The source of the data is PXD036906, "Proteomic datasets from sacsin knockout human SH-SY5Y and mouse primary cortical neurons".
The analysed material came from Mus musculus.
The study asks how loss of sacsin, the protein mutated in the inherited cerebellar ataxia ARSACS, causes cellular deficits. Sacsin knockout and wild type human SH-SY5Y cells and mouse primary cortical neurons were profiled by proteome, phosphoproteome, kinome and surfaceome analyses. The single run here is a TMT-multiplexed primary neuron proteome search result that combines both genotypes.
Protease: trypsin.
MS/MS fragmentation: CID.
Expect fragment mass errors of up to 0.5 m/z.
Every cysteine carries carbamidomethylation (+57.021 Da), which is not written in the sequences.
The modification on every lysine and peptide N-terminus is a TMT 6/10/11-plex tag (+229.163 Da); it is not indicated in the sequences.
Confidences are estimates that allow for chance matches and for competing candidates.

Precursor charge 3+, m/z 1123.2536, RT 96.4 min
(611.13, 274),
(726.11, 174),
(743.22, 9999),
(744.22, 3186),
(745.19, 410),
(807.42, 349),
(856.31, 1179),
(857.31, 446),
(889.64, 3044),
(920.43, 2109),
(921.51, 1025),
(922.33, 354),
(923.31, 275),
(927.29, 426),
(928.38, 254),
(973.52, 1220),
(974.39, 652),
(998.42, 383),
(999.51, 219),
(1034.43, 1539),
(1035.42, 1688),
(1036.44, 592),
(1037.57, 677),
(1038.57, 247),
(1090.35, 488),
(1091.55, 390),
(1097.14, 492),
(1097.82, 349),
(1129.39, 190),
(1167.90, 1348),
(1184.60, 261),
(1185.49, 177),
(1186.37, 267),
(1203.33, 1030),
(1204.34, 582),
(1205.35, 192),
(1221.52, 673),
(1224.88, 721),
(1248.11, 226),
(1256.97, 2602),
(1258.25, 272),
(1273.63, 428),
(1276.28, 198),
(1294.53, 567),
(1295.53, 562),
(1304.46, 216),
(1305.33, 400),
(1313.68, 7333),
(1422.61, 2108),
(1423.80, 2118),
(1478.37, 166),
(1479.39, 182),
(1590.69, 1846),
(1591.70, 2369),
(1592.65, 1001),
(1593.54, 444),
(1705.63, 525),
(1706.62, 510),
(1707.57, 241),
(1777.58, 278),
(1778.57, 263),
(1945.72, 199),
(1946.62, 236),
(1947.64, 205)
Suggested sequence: AVPNPVINPYQPAPPSGYFMAAIPQTQNR 0.90
Backbone bonds with an ion: 11 of 28
Stretches of unproven order: A1-N4, P5-V6, P9-Y10, P12-A13, P14-F19, P24-R29
Annotated peaks:
(611.13, 274) b4,
(726.11, 174) ?,
(743.22, 9999) y6,
(744.22, 3186) y6+i,
(745.19, 410) ?,
(807.42, 349) b6,
(856.31, 1179) y7,
(857.31, 446) y7+i,
(889.64, 3044) y16(2+),
(920.43, 2109) b7,
(921.51, 1025) b7+i,
(922.33, 354) ?,
(923.31, 275) ?,
(927.29, 426) ?,
(928.38, 254) ?,
(973.52, 1220) y18(2+),
(974.39, 652) ?,
(998.42, 383) y9,
(999.51, 219) y9+i,
(1034.43, 1539) b8,
(1035.42, 1688) ?,
(1036.44, 592) ?,
(1037.57, 677) ?,
(1038.57, 247) ?,
(1090.35, 488) ?,
(1091.55, 390) ?,
(1097.14, 492) ?,
(1097.82, 349) ?,
(1129.39, 190) y10,
(1167.90, 1348) y21(2+),
(1184.60, 261) ?,
(1185.49, 177) ?,
(1186.37, 267) ?,
(1203.33, 1030) ?,
(1204.34, 582) ?,
(1205.35, 192) ?,
(1221.52, 673) ?,
(1224.88, 721) ?,
(1248.11, 226) ?,
(1256.97, 2602) b22(2+),
(1258.25, 272) ?,
(1273.63, 428) ?,
(1276.28, 198) ?,
(1294.53, 567) b10,
(1295.53, 562) b10+i,
(1304.46, 216) ?,
(1305.33, 400) ?,
(1313.68, 7333) b23(2+),
(1422.61, 2108) b11,
(1423.80, 2118) b11+i,
(1478.37, 166) ?,
(1479.39, 182) ?,
(1590.69, 1846) b13,
(1591.70, 2369) ?,
(1592.65, 1001) ?,
(1593.54, 444) ?,
(1705.63, 525) ?,
(1706.62, 510) ?,
(1707.57, 241) ?,
(1777.58, 278) y16,
(1778.57, 263) y16+i,
(1945.72, 199) y18,
(1946.62, 236) y18+i,
(1947.64, 205) ?